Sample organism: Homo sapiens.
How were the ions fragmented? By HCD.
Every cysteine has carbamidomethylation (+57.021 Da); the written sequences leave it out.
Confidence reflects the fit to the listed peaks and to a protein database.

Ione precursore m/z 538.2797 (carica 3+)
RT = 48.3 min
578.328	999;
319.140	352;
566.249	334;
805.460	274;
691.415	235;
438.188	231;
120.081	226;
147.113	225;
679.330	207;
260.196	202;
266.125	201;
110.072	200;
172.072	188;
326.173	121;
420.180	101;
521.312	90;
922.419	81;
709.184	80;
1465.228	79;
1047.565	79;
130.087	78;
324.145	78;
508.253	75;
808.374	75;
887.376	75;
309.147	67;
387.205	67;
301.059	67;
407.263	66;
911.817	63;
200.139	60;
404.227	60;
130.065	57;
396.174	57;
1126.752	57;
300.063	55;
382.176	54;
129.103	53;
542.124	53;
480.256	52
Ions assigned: 578.33 = y5; 319.14 = internal GNF; 566.25 = b4; 805.46 = y7; 691.42 = y6; 438.19 = b3; 120.08 = immonium F; 147.11 = y1; 679.33 = b5; 260.20 = y2; 266.13 = internal HQ; 110.07 = immonium H; 172.07 = internal GN; 420.18 = b3-H2O; 521.31 = y4; 922.42 = b7; 130.09 = y1-NH3; 324.15 = internal WH; 508.25 = internal HQLE; 808.37 = b6; 407.26 = y3; 396.17 = b6-NH3^2; 129.10 = y1-H2O
Best hit: NWHQLENIGNFIK
Estimated probability: 99%
Close rivals: none
Mass error: +0.9 ppm
Taxon: Homo sapiens